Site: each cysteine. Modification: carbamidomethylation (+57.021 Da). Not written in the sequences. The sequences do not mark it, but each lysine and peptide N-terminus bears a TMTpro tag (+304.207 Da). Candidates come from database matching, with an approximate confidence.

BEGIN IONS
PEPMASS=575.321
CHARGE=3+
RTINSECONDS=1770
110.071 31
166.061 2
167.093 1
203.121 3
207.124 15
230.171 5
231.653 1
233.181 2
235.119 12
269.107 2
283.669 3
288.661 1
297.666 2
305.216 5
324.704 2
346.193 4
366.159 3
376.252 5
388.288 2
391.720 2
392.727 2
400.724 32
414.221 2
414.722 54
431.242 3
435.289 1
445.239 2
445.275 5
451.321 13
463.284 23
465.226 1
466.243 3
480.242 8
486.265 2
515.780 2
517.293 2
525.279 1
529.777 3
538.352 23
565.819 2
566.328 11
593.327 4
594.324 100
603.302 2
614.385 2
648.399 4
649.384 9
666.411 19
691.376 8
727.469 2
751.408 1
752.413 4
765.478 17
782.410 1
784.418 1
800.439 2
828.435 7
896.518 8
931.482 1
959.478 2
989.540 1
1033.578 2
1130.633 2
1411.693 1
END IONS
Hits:
  ASMPHMVQSK (99%)
Bond coverage: 9 of 9
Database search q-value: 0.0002
Source protein: Protein TASOR 2 (TASOR2, Q5VWN6)
Protein's organism: Homo sapiens
Measured neutral mass: 1722.941 Da
Order not shown by the fragments: none
What each peak is: 110.071 = imm H; 207.124 = internal PH-CO; 235.119 = internal PH; 269.107 = internal HM; 305.216 = cleaved tag; 324.704 = y(3)-H2O++; 366.159 = internal MPH; 376.252 = b(1); 414.722 = b(5)++; 435.289 = a(2); 445.275 = b(2)-H2O; 451.321 = y(1); 463.284 = b(2); 465.226 = internal PHMV; 480.242 = b(6)++; 517.293 = y(6)++; 529.777 = b(7)++; 538.352 = y(2); 565.819 = y(7)++; 566.328 = a(3); 594.324 = b(3); 648.399 = y(3)-H2O; 649.384 = y(3)-NH3; 666.411 = y(3); 691.376 = b(4); 765.478 = y(4); 800.439 = a(5); 828.435 = b(5); 896.518 = y(5); 931.482 = a(6); 959.478 = b(6); 1033.578 = y(6); 1130.633 = y(7)

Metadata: The sample was sourced from Homo sapiens. Conditions of this sample: material: cells. Proteins were digested with trypsin. The experiment used HCD for fragmentation.